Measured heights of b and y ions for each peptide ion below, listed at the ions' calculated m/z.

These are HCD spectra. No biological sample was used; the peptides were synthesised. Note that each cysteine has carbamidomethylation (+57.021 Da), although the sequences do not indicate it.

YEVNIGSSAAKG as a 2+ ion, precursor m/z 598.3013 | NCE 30
```
204.134 [13] (y2)
275.171 [8] (y3)
293.113 [100] (b2)
346.208 [3] (y4)
392.182 [11] (b3)
433.241 [6] (y5)
506.225 [12] (b4)
520.273 [8] (y6)
577.294 [62] (y7)
619.309 [6] (b5)
690.378 [23] (y8)
804.421 [42] (y9)
903.489 [48] (y10)
1032.532 [9] (y11)
```

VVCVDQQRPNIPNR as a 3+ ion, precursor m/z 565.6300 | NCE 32
```
175.119 [2] (y1)
199.144 [8] (b2)
359.175 [4] (b3)
386.215 [4] (y3)
433.751 [2] (y7++)
497.781 [2] (y8++)
561.810 [18] (y9++)
619.323 [25] (y10++)
668.858 [26] (y11++)
710.394 [5] (y6)
748.873 [100] (y12++)
798.407 [12] (y13++)
```

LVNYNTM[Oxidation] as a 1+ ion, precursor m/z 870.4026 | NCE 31
```
166.053 [27] (y1)
213.160 [27] (b2)
267.101 [59] (y2)
327.203 [100] (b3)
381.144 [29] (y3)
490.266 [15] (b4)
544.207 [13] (y4)
604.309 [17] (b5)
658.250 [12] (y5)
```

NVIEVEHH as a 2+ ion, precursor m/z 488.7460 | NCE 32
```
156.077 [39] (y1)
214.119 [67] (b2)
293.136 [31] (y2)
327.203 [12] (b3)
382.190 [9] (y6++)
422.178 [17] (y3)
456.245 [2] (b4)
521.247 [32] (y4)
650.289 [61] (y5)
763.373 [100] (y6)
862.442 [2] (y7)
```

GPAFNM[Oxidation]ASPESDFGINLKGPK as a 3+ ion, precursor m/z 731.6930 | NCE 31
```
147.113 [10] (y1)
155.081 [54] (b2)
226.119 [63] (b3)
244.166 [13] (y2)
301.187 [55] (y3)
328.708 [5] (y6++)
373.187 [16] (b4)
385.250 [12] (y7++)
413.761 [19] (y8++)
429.282 [20] (y4)
487.230 [5] (b5)
487.295 [39] (y9++)
542.366 [16] (y5)
544.809 [9] (y10++)
588.325 [17] (y11++)
634.265 [11] (b6)
652.846 [2] (y12++)
656.409 [61] (y6)
701.372 [75] (y13++)
705.302 [10] (b7)
744.888 [39] (y14++)
769.493 [25] (y7)
780.407 [24] (y15++)
792.334 [31] (b8)
826.515 [100] (y8)
853.925 [17] (y16++)
910.946 [22] (y17++)
973.583 [38] (y9)
984.480 [21] (y18++)
1018.430 [7] (b10)
1019.999 [13] (y19++)
1088.610 [18] (y10)
1175.642 [32] (y11)
1220.489 [17] (b12)
1304.684 [7] (y12)
1401.737 [38] (y13)
1488.769 [8] (y14)
1559.806 [5] (y15)
```

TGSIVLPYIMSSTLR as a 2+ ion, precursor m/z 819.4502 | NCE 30
```
159.076 [1] (b2)
175.119 [2] (y1)
246.108 [7] (b3)
359.193 [10] (b4)
458.261 [14] (b5)
534.281 [4] (y9++)
563.315 [2] (y5)
571.345 [4] (b6)
590.823 [3] (y10++)
694.355 [4] (y6)
807.439 [3] (y7)
970.503 [3] (y8)
1067.555 [100] (y9)
1180.639 [28] (y10)
1279.708 [13] (y11)
```

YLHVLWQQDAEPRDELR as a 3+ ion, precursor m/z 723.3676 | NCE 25
```
288.203 [18] (y2)
393.217 [9] (y6++)
414.214 [45] (b3)
493.257 [18] (y8++)
513.282 [27] (b4)
626.366 [18] (b5)
678.829 [18] (y11++)
771.868 [64] (y12++)
828.410 [100] (y13++)
877.945 [64] (y14++)
940.950 [9] (b15++)
946.474 [27] (y15++)
```

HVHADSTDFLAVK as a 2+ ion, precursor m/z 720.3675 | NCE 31
```
147.113 [57] (y1)
237.135 [100] (b2)
246.181 [23] (y2)
317.218 [17] (y3)
432.186 [21] (b8++)
505.720 [39] (b9++)
560.258 [10] (b5)
562.262 [27] (b10++)
577.371 [15] (y5)
597.781 [17] (b11++)
602.304 [70] (y11++)
651.838 [17] (y12++)
863.364 [27] (b8)
880.477 [16] (y8)
995.504 [24] (y9)
1010.433 [35] (b9)
1066.542 [35] (y10)
1123.517 [17] (b10)
1194.554 [43] (b11)
1203.600 [89] (y11)
```

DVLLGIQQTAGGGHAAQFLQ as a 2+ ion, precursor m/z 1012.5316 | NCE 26
```
147.076 [12] (y1)
215.103 [36] (b2)
260.160 [9] (y2)
328.187 [100] (b3)
407.229 [7] (y3)
441.271 [27] (b4)
498.292 [71] (b5)
535.287 [5] (y4)
611.376 [38] (b6)
739.435 [10] (b7)
745.392 [4] (b16++)
792.400 [2] (y16++)
809.421 [20] (b17++)
814.421 [4] (y7)
848.942 [7] (y17++)
867.493 [12] (b8)
871.442 [6] (y8)
882.955 [31] (b18++)
905.484 [6] (y18++)
928.464 [9] (y9)
939.497 [9] (b19++)
985.485 [27] (y10)
1056.522 [19] (y11)
1157.570 [19] (y12)
1285.628 [10] (y13)
1413.687 [13] (y14)
1418.739 [2] (b15)
1489.776 [6] (b16)
1583.792 [6] (y16)
```

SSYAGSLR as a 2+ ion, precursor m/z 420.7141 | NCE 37
```
175.071 [11] (b2)
175.119 [45] (y1)
288.203 [4] (y2)
338.135 [2] (b3)
375.235 [4] (y3)
432.257 [70] (y4)
503.294 [100] (y5)
666.357 [34] (y6)
753.389 [3] (y7)
```